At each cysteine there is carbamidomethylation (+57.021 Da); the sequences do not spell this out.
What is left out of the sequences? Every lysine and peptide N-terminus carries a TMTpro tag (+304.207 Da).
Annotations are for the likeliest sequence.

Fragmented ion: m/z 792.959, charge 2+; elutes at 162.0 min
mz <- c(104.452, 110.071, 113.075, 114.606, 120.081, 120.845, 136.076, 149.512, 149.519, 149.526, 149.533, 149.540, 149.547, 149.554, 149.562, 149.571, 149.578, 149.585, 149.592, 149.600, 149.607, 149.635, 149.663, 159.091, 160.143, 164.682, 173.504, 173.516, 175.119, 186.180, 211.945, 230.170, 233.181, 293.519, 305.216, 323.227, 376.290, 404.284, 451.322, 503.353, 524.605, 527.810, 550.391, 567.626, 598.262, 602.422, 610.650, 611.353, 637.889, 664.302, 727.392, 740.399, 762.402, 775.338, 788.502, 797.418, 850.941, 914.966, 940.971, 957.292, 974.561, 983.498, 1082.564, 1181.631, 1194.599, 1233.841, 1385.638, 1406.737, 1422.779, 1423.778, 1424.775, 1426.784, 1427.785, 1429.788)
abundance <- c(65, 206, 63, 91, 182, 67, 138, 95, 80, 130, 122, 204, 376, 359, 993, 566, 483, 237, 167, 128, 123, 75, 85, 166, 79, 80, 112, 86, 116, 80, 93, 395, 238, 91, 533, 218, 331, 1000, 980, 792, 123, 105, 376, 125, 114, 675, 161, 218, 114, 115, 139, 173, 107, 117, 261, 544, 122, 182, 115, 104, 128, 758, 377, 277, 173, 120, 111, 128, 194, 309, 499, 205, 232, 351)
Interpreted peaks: 451.322 = y1 +K | 611.353 = y2 +C | 740.399 = y3 +E | 797.418 = y4 +G | 983.498 = y5 +W | 1082.564 = y6 +V | 1181.631 = y7 +V | 404.284 = b1 +V | 503.353 = b2 +V | 602.422 = b3 +V | 788.502 = b4 +W | 974.561 = b6 +GE | 376.290 = a1 | 159.091 = imm(W) | 305.216 = cleaved tag
Candidate sequences:
* VVVWGECK | 0.99
Mods: only the fixed ones
Theoretical neutral mass: 1583.8991 Da
Intensity explained: 39%
Backbone bonds with an ion: 7 of 7
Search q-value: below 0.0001
Protein match: Elongator complex protein 2 (Elp2, Q91WG4)
Location: 693-700
Organism: Mus musculus
Measured neutral mass: 1583.903 Da
Order not fixed by the main ion series: none

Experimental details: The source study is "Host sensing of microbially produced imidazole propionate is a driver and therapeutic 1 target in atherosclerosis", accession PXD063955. The origin of the sample is Mus musculus. The proteins underwent trypsin digestion. Tandem mass spectra were obtained on Orbitrap Fusion by means of HCD fragmentation.